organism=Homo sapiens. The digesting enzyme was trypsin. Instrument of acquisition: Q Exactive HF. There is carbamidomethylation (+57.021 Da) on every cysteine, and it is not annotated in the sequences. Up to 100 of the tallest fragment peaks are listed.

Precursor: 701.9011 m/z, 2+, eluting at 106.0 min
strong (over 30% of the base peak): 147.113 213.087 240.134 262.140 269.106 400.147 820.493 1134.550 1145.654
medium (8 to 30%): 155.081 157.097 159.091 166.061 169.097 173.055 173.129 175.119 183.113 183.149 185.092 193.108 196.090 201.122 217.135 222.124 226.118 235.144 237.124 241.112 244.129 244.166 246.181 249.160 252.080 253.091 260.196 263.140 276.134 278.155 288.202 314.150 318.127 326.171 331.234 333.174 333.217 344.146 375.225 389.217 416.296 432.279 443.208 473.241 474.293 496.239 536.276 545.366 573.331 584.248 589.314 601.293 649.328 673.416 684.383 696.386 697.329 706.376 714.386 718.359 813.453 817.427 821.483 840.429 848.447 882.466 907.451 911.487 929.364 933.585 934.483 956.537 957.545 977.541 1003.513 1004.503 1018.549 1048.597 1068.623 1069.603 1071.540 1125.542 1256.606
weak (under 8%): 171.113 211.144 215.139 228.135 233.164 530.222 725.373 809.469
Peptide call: EKPDIFQLVSVK - confident
Modified residues: none; Theoretical neutral mass: 1401.7868 Da; Mass error: +0.6 ppm; Bonds covered: 10 of 11; Measured neutral mass: 1401.788 Da; Residues whose order the peaks leave open: E1-K2
Fragment assignments:
147.113: y1
246.181: y2
333.217: y3
432.279: y4
545.366: y5
673.416: y6
820.493: y7
933.585: y8
1048.597: y9
1145.654: y10
573.331: y10(2+)
240.134: b2-H2O
840.429: b7-H2O
326.171: int(PDI)
389.217: int(IFQ)
473.241: int(PDIF)
601.293: int(PDIFQ)
714.386: int(PDIFQL)